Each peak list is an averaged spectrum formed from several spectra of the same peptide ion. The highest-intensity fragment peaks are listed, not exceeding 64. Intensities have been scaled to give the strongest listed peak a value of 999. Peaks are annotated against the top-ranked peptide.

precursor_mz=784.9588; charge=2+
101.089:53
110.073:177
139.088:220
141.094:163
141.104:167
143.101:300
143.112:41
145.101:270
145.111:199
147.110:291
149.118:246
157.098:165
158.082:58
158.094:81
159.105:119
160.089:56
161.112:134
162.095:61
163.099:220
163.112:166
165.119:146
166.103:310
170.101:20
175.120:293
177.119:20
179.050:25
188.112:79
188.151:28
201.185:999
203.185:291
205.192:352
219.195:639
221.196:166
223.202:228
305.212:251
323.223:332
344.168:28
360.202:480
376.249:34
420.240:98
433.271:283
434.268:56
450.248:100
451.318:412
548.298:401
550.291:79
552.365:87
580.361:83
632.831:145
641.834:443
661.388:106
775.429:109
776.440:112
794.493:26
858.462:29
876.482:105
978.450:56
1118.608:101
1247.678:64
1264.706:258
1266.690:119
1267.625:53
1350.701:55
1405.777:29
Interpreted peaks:
m/z 451.32: y1
m/z 580.36: y2
m/z 794.49: y4
m/z 433.27: b1
m/z 548.30: b2
m/z 661.39: b3
m/z 775.43: b4
m/z 876.48: b5
m/z 1118.61: b7
m/z 858.46: b5-H2O
m/z 776.44: prec-NH3 2+
m/z 305.21: tag ion
m/z 434.27: b1 M+1
Top hit: [iTRAQ8plex]-QDLNTLEK[iTRAQ8plex] (confidence 99%)
Modified residues: an iTRAQ 8-plex tag on the N-terminus and an iTRAQ 8-plex tag on K8 | Formula: C54[13C]14H117N17[15N]2O22 | Monoisotopic mass: 1567.9031 Da | Backbone bonds with an ion: 7 of 7 | Protein's organism: Escherichia coli | Order not fixed by the main ion series: none

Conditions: Taxonomy: Escherichia coli. Dissociation method: HCD.